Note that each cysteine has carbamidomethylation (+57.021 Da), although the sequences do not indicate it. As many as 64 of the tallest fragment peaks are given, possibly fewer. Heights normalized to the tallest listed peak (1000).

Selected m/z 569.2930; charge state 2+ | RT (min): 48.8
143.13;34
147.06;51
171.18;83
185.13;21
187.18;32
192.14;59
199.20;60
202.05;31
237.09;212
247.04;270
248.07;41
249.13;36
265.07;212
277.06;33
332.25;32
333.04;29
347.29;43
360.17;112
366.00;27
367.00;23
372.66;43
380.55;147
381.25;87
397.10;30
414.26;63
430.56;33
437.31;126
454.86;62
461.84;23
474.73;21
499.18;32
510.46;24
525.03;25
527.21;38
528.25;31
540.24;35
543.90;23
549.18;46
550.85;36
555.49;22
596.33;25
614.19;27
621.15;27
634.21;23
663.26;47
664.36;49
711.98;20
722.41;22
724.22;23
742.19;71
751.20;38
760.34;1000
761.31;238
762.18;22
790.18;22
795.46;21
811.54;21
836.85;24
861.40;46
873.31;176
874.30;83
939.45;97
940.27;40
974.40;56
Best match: YTIPNSDLSK
Estimated confidence: 99%
PTMs: none | Elemental formula: C50H80N12O18 | Precursor error: +0.1 ppm | Intensity explained: 60% | Bond coverage: 6 of 9 | Protein match: V-type ATP synthase alpha chain (atpA, D6GT63) | Order taken from the database: Y1-T2, S6-D7, L8-S9
Assigned peaks: 760.34 -> y7 | 247.04 -> b2-H2O | 761.31 -> y7 isotope | 265.07 -> b2 | 237.09 -> a2 | 873.31 -> y8 | 380.55 -> y7²⁺ | 437.31 -> y8²⁺ | 360.17 -> b3-H2O | 874.30 -> y8 isotope | 147.06 -> y1 | 663.26 -> y6 | 549.18 -> y5 | 347.29 -> y3

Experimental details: Derived from Filifactor alocis. Sample conditions: material: cells; medium: fastidious anaerobe agar; time: 3 days; extract: tryptic digest (PreOmics iST). Peptides were produced with trypsin as the protease. Recorded with HCD fragmentation (instrument: Orbitrap Fusion). Fragment tolerance: 0.5 m/z.